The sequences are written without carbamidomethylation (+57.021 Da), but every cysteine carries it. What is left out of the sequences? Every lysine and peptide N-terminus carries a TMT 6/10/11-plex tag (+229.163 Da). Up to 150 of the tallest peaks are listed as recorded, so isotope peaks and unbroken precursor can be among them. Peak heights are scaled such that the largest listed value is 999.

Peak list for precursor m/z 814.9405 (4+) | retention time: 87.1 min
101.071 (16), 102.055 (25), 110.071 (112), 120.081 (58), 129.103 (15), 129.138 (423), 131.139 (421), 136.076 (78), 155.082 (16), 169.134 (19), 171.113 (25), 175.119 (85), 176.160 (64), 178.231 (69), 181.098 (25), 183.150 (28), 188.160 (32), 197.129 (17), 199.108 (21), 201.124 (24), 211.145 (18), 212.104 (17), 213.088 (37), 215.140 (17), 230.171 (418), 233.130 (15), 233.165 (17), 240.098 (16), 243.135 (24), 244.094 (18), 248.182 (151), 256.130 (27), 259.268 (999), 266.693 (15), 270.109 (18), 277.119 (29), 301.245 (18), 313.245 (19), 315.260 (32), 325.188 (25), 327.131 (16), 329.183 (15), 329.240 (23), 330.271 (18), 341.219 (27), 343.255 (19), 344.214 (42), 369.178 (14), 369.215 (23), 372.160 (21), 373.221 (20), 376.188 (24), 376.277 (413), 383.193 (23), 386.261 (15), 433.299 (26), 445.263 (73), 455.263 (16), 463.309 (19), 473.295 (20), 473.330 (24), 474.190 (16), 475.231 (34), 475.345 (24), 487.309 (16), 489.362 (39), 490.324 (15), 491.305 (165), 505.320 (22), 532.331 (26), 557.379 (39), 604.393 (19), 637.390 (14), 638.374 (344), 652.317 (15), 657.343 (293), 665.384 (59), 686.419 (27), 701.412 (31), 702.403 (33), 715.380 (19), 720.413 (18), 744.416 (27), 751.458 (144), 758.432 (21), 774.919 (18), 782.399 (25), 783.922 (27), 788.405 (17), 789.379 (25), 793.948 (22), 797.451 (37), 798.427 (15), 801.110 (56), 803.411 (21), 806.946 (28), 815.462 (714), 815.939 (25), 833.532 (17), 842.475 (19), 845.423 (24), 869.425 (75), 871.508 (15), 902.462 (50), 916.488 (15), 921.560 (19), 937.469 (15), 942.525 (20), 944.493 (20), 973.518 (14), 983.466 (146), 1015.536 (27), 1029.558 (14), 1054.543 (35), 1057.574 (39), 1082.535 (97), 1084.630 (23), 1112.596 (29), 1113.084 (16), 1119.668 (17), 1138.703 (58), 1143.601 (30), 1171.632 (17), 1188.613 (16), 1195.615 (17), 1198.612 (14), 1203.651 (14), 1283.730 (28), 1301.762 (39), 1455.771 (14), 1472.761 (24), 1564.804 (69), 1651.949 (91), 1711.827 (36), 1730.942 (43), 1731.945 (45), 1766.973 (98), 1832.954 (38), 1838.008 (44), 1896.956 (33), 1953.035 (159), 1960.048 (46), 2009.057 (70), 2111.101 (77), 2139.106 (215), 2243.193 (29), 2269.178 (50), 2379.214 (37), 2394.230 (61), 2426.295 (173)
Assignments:
ion	m/z
reporter ion	129.138
reporter ion	131.139
tag ion	230.171
y1	376.277
y3	638.374
b4	657.343
y2	491.305
b8	983.466
y4	751.458
b13	1766.973
b9	1082.535
b12	1651.949
b6	869.425
b2	445.263
imm F	120.081
b14	1838.008
b1	344.214
a9	1054.543
internal PTG	256.130
imm E	102.055
internal LFD	376.188
internal PTGL	369.215
y2-H2O	473.295
y6	921.560
internal PDG	270.109
b10	1195.615
y8	1119.668
internal PDGG	327.131
b20-NH3++	1188.613
Best match: NTPDPDGGVIVKDANGEPTGLLFDK
Posterior probability: 0.90
PTMs: only the fixed ones
Chemical formula: C136[13C]12H237N32[15N]3O46
Monoisotopic mass: 3255.7596 Da
Bond coverage: 16 of 24
Protein's organism: Bacillus subtilis
Neutral mass: 3255.733 Da
Stretches of unproven order: P3-D4, P5-D6, V11-K12, N15-E17, P18-T19, G20-L21

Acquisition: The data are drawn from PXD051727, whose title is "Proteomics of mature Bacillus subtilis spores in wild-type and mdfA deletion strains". Derived from Bacillus subtilis PY79. Conditions of this sample: strain: PY79; material: mature spores; extract: high pH reversed-phase peptide fraction; fraction: 3. The protease here was trypsin. The spectra were recorded on Orbitrap Fusion.